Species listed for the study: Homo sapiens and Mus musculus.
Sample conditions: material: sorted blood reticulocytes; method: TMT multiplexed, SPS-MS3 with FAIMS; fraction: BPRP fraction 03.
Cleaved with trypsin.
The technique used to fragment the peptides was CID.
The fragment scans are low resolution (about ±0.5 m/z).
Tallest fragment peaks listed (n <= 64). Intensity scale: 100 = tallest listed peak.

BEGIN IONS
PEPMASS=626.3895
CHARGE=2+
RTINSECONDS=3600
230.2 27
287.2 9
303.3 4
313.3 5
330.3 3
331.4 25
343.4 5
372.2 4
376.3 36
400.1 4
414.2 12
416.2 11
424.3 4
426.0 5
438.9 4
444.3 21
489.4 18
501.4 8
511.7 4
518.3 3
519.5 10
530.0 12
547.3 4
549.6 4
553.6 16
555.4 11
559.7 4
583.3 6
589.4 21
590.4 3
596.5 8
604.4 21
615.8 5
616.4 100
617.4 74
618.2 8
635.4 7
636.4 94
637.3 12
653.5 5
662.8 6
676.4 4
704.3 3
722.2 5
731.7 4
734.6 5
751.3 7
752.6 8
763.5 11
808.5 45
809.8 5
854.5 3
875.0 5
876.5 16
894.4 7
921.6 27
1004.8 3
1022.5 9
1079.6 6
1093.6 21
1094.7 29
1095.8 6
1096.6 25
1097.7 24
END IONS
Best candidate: [TMT6plex]-TIGDFLK[TMT6plex]
Assignment confidence: 98%
Elemental formula: C53[13C]8H100N10[15N]2O15
Intensity explained: 47%
Bond coverage: 6 of 6
Residues the ladder does not order: none
Fragment assignments: 303.3 (a1), 331.4 (b1), 376.3 (y1), 416.2 (a2), 444.3 (b2), 489.4 (y2), 501.4 (b3), 616.4 (b4), 636.4 (y3), 637.3 (y3 M+1), 763.5 (b5), 808.5 (y5), 876.5 (b6), 921.6 (y6)